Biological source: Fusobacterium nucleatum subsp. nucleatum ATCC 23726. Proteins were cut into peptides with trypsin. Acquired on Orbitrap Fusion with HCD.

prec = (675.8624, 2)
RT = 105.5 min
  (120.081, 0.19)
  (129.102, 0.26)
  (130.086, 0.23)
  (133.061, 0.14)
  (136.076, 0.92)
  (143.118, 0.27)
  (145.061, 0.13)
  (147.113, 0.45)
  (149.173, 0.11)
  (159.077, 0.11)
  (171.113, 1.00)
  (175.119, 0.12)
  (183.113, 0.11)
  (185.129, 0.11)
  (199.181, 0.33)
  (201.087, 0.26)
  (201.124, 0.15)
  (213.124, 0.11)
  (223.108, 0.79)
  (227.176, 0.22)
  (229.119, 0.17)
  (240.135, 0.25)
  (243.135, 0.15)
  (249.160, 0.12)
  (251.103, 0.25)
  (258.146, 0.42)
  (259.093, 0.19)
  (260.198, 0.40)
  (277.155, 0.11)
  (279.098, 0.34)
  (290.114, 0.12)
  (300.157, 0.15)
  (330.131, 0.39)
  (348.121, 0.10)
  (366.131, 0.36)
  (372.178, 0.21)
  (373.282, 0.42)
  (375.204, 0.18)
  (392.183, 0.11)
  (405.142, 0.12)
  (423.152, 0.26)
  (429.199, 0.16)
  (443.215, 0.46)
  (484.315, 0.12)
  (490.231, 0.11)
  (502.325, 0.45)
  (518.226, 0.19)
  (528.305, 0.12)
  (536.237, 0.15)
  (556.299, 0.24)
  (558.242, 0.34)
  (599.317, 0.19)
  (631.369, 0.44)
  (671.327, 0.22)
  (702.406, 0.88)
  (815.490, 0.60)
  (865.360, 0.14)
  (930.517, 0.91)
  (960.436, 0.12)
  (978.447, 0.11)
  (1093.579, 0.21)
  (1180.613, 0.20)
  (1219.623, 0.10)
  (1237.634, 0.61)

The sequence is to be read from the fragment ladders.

The neutral mass is 1349.710 Da for the 2+ precursor at m/z 675.8624.

Reading the y ions from the C-terminus, with water plus a proton (19.018) as the start:
y1 147.113: +128.095 = K
y2 260.198: +113.085 = L/I
y3 373.282: +113.084 = L/I
y4 502.325: +129.043 = E
y5 631.369: +129.044 = E
y6 702.406: +71.037 = A
y7 815.490: +113.084 = L/I
y8 930.517: +115.027 = D
y9 1093.579: +163.062 = Y
y10 1180.613: +87.034 = S
y11 1237.634: +57.021 = G
How far from the last y ion to MH+? 113.08 = L/I

Reading the b ions from the N-terminus, with a proton (1.007) as the start:
b2 171.113: +170.106 = a gap that may be A + V, or G + L/I (this step gives no order)
b3 258.146: +87.033 = S
b5 536.237: +278.091 = a gap that may be D + Y, or F + M, or M + M(+15.99) (this step gives no order)
b? 978.447: +442.210 = a gap of unknown composition
Interval from the last b ion to the full peptide (MH+ less H2O): 354.26 = a gap of unknown composition

Result: IGSYDLAEELLK, 1349.708 Da (calculated). Telling L from I takes more than these masses.

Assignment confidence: firm, 99%
Labelled peaks: y1-H2O 129.102 | y1-NH3 130.086 | imm. Y 136.076 | a2 143.118 | internal GS 145.061 | y1 147.113 | b2 171.113 | internal LA 185.129 | internal LL-CO 199.181 | internal AE 201.087 | internal DL-CO 201.124 | internal SY-CO 223.108 | internal LL 227.176 | internal DL 229.119 | b3-H2O 240.135 | internal EL 243.135 | internal SY 251.103 | b3 258.146 | internal EE 259.093 | y2 260.198 | internal YD 279.098 | internal DLA 300.157 | internal AEE 330.131 | internal SYD-H2O 348.121 | internal SYD 366.131 | internal EEL 372.178 | y3 373.282 | internal YDL 392.183 | internal GSYD 423.152 | internal DLAE 429.199 | internal LAEE 443.215 | y4-H2O 484.315 | y4 502.325 | b5-H2O 518.226 | b5 536.237 | y5 631.369 | y6 702.406 | y7 815.490 | y8 930.517 | b9-H2O 960.436 | b9 978.447 | y9 1093.579 | y10 1180.613 | y11-H2O 1219.623 | y11 1237.634